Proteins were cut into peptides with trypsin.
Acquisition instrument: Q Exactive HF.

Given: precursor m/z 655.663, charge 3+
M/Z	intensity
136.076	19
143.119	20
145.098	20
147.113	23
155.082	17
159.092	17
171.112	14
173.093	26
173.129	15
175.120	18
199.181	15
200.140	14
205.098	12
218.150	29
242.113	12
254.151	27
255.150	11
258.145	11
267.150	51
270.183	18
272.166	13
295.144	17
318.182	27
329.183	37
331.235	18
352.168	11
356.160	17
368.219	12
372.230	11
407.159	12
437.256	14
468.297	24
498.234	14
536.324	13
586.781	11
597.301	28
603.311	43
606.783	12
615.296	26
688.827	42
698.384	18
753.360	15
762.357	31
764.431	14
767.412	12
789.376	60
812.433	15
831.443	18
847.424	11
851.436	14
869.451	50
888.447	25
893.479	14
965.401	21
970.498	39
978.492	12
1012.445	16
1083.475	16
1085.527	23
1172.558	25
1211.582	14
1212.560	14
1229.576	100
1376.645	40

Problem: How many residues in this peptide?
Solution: Number of residues: 19.

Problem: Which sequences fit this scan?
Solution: ATVGIFFGSDTGNTEHIAK (near certain)

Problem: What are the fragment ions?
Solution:
147.113,y1+ +K
218.150,y2+ +A
331.235,y3+ +I
468.297,y4+ +H
698.384,y6+ +TE
812.433,y7+ +N
869.451,y8+ +G
970.498,y9+ +T
1085.527,y10+ +D
1172.558,y11+ +S
586.781,y11++
1229.576,y12+ +G
615.296,y12++
1376.645,y13+ +F
688.827,y13++
762.357,y14++ +F
847.424,y16++ +GI
173.093,b2+ +AT
329.183,b4+ +VG
200.140,y2-H2O+
851.436,y8-H2O+
1211.582,y12-H2O+
1212.560,y12-NH3+
606.783,y12-NH3++
753.360,y14-H2O++
155.082,b2-H2O+
254.151,b3-H2O+
145.098,a2+
143.119,int. GI-CO
171.112,int. GI
205.098,int. FG
258.145,int. TVG
267.150,int. FF-CO
270.183,int. VGI
295.144,int. FF
318.182,int. GIF
352.168,int. FFG
407.159,int. FGSD

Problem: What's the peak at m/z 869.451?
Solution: m/z 869.451 is identified as y8+, representing the last 8 residues (GNTEHIAK), charge 1+.

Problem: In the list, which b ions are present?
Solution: b2 and b4.

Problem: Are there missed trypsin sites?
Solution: No.

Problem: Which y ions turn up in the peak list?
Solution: y1, y2, y3, y4, y6, y7, y8, y9, y10, y11, y12, y13, y14 and y16.